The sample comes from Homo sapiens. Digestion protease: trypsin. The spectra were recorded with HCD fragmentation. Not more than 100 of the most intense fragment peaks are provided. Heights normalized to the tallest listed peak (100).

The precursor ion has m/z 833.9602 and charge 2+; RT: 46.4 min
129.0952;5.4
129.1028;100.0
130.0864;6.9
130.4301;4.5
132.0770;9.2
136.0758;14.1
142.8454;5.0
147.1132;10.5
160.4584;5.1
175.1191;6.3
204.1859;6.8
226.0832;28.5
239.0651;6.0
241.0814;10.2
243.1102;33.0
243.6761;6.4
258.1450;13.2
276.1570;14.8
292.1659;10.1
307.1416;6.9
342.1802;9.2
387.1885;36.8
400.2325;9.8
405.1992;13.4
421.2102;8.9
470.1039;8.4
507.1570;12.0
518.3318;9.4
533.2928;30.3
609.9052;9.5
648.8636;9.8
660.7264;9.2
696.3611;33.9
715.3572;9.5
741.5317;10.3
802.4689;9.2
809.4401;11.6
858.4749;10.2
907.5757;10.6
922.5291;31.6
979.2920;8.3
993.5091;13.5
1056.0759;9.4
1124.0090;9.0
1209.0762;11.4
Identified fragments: 147.1132 y1 +K | 276.1570 y2 +E | 405.1992 y3 +E | 533.2928 y4 +K | 696.3611 y5 +Y | 809.4401 y6 +L | 922.5291 y7 +L | 858.4749 b7 | 129.1028 y1-H2O | 130.0864 y1-NH3 | 258.1450 y2-H2O | 387.1885 y3-H2O | 421.2102 int. YKE | 518.3318 int. LLYK | 136.0758 Y immonium
Interpretation: KLM(ox)ENILLYKEEK [99%]
Modified residues: oxidation on M3; Matched intensity: 53%; Species: Homo sapiens; Observed mass: 1665.906 Da